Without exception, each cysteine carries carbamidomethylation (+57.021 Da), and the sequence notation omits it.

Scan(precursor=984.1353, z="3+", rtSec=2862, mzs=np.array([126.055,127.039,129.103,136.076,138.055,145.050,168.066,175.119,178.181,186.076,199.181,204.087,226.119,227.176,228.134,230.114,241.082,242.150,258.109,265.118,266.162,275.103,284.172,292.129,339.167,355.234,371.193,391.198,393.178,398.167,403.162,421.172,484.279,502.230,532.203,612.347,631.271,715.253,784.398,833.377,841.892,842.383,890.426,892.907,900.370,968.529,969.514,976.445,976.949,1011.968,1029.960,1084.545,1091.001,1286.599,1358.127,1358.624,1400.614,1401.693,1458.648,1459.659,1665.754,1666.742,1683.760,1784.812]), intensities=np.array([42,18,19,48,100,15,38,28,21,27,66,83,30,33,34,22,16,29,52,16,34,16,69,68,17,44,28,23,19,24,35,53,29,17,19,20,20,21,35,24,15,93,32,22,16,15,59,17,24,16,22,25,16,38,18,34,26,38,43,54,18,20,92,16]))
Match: ILQEYQVQYTPQGDSDDGKGN[+0.9840]QTVHK as its M+1 isotope
Estimated probability: 70%
Other possibilities: ILQEYQ[+0.9840]VQYTPQGDSDDGKGN[+0.9840]QTVHK (prob. 10%); ILQEYQVQ[+0.9840]YTPQGDSDDGKGN[+0.9840]QTVHK (prob. 5%)
Source protein: Glutaminase kidney isoform, mitochondrial (Gls, D3Z7P3)
Taxon: Mus musculus
Peak annotations (best match): 129.103: y1-H2O+; 136.076: imm Y; 199.181: a2+; 227.176: b2+; 266.162: y2-H2O+; 284.172: y2+; 355.234: b3+; 371.193: LQE internal; 391.198: YQV internal; 393.178: QYT internal; 398.167: PQGD internal; 403.162: QEY-H2O internal; 421.172: QEY internal; 484.279: b4+; 612.347: y5+; 784.398: y7+; 833.377: y16-H2O++; 842.383: y16++; 892.907: y17++; 969.514: y9+; 1029.960: y19-NH3++; 1084.545: y10+; 1286.599: y12+; 1458.648: y14+; 1459.659: y14+ 13C; 1665.754: y16-H2O+; 1666.742: y16-NH3+; 1683.760: y16+; 1784.812: y17+

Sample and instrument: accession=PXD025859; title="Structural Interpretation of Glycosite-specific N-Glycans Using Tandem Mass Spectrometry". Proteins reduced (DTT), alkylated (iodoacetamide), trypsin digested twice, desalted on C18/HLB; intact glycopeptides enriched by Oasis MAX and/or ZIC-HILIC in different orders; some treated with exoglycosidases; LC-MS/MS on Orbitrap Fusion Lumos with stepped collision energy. Experimental condition: organism: Mus musculus; material: brain; treatment: hexosaminidase. enzyme=trypsin. Instrument: Orbitrap Fusion Lumos; fragmentation: HCD.